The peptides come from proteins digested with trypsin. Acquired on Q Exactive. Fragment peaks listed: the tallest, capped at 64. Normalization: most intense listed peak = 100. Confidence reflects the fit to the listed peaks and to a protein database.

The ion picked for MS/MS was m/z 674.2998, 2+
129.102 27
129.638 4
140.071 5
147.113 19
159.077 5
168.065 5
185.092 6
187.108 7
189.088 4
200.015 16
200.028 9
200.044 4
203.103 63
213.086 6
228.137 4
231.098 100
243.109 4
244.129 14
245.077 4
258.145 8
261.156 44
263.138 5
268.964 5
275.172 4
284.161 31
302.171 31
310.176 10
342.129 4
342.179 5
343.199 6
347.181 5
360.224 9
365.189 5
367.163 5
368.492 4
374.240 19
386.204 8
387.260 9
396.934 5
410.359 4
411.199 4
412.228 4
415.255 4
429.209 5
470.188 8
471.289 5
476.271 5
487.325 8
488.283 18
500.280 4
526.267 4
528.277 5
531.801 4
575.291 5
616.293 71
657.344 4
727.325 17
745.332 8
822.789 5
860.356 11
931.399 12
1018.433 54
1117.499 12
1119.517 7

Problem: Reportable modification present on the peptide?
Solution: No, there is none to report.

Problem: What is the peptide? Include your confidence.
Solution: TEVSADEPDEQK
Assignment confidence: 0.99
Next best: -

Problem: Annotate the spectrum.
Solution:
y1-18 129.102
y1 147.113
int SA 159.077
int VS 187.108
a2 203.103
b2-18 213.086
b2 231.098
int DE 245.077
y2-17 258.145
y2 275.172
a3 302.171
int DEP 342.129
y3-18 386.204
int PDEQ 470.188
y5 616.293
y6-18 727.325
y6 745.332
y7 860.356
y8 931.399
y9 1018.433
y10 1117.499

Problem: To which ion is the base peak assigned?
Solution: The peak at m/z 231.098 belongs to b2, i.e. the first 2 residues (TE), charge 1+.

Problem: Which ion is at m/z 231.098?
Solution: The annotation at m/z 231.098 is b2, which stands for the first 2 residues (TE), charge 1+.